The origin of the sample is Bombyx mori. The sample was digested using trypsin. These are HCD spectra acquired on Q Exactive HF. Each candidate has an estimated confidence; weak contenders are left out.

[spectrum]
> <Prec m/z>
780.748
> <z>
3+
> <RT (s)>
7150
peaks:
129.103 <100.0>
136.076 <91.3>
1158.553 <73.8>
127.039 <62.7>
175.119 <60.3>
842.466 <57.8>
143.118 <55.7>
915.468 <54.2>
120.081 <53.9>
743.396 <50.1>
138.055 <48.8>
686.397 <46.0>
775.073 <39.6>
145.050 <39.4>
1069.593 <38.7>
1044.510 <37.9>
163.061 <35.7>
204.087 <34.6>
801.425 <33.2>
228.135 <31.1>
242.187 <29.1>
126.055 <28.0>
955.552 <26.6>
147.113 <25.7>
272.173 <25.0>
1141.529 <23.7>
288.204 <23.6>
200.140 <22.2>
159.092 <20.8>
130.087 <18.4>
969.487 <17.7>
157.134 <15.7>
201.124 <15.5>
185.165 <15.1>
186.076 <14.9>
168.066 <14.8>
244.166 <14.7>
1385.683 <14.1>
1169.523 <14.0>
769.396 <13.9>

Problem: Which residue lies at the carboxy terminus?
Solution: R = arginine.

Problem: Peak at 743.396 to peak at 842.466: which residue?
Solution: The spacing of 99.070 matches valine (V), whose residue mass is 99.068.

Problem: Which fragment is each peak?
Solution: 175.119: y1 +R | 288.204: y2 +I | 686.397: y6 | 801.425: y7 +D | 915.468: y8 +N | 1044.510: y9 +E | 1158.553: y10 +N | 1385.683: y12 +NI | 242.187: b2 +LK | 743.396: b7 | 842.466: b8 +V | 955.552: b9 +I | 1069.593: b10 +N | 1141.529: y10-NH3 | 775.073: parent-NH3^3 | 200.140: IN-CO internal | 228.135: IN internal

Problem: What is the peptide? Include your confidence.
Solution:
1. LKDETGVVININENDGNNIIR	99%

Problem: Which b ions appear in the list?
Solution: b2, b7, b8, b9 and b10.